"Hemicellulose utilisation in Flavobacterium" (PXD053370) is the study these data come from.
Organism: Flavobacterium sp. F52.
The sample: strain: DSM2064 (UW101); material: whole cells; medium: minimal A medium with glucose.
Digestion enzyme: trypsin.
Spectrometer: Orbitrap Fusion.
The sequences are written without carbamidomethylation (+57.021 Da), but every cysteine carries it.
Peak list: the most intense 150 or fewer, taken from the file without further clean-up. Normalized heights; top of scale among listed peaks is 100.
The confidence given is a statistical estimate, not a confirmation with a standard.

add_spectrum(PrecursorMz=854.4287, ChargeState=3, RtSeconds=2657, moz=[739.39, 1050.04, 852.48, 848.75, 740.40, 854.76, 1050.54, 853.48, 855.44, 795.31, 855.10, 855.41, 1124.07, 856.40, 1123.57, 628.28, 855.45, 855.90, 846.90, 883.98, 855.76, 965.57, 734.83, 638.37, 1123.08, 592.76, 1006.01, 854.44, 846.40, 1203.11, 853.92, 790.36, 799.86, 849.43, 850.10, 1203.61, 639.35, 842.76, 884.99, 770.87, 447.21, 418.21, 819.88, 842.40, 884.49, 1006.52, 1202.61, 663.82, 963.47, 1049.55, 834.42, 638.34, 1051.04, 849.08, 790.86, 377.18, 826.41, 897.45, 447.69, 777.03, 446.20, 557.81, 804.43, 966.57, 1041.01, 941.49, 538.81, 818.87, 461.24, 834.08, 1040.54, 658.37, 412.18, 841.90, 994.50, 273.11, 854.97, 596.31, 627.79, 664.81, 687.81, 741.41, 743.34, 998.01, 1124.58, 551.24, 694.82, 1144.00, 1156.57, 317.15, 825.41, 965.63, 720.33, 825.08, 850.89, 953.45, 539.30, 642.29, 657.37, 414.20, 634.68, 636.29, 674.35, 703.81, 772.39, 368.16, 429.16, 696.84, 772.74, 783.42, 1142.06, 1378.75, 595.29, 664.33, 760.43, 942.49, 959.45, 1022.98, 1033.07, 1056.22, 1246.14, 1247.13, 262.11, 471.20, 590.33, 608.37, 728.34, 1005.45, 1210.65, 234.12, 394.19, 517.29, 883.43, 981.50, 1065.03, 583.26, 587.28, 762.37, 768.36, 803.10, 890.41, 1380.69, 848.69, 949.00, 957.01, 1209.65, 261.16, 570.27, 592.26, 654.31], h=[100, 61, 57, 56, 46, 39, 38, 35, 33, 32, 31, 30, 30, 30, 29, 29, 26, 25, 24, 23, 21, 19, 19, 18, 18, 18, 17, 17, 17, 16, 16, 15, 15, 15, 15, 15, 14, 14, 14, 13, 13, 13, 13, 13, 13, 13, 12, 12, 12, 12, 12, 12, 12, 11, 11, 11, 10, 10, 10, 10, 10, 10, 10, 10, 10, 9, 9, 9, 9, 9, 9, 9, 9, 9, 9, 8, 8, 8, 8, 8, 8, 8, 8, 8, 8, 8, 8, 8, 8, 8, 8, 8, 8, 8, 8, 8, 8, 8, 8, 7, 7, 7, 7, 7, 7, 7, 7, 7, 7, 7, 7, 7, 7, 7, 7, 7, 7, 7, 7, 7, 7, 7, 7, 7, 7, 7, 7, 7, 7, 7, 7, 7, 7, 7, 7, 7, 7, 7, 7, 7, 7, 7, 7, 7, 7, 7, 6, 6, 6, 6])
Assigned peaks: 739.39 [y6]; 852.48 [y7]; 848.75 [prec-NH3+++]; 740.40 [y6 13C]; 853.48 [y7 13C]; 795.31 [b8]; 1124.07 [y19++ 13C2]; 1123.57 [y19++ 13C]; 846.90 [b16-NH3++]; 883.98 [y15++]; 965.57 [y8]; 734.83 [b14++]; 1123.08 [y19++]; 1006.01 [y17++]; 846.40 [b16-H2O++]; 790.36 [b15-NH3++]; 884.99 [y15++ 13C2]; 884.49 [y15++ 13C]; 1006.52 [y17++ 13C]; 1049.55 [y18++]; 638.34 [y5]; 790.86 [b15-NH3++ 13C]; 446.20 [b5-H2O]; 966.57 [y8 13C]; 1041.01 [y18-NH3++]; 941.49 [y16++]; 538.81 [y9-NH3++]; 1040.54 [y18-H2O++]; 596.31 [y10-NH3++]; 627.79 [b12++]; 1124.58 [y19++ 13C3]; 551.24 [b6]; 317.15 [b4]; 953.45 [b18-H2O++]; 414.20 [int. AVDQ]; 674.35 [int. PYKAVD]; 429.16 [int. SEDP]; 1142.06 [b21-H2O++]; 1378.75 [y12]; 583.26 [b11-H2O++]; 592.26 [b11++]
Candidate sequences:
1. ASGTFSEDPYKAVDQLITYTLNK [confident]
PTMs: none
Chemical formula: C115H177N27O39
Calculated monoisotopic mass: 2560.2697 Da
Mass error: -2.1 ppm
Bond coverage: 12 of 22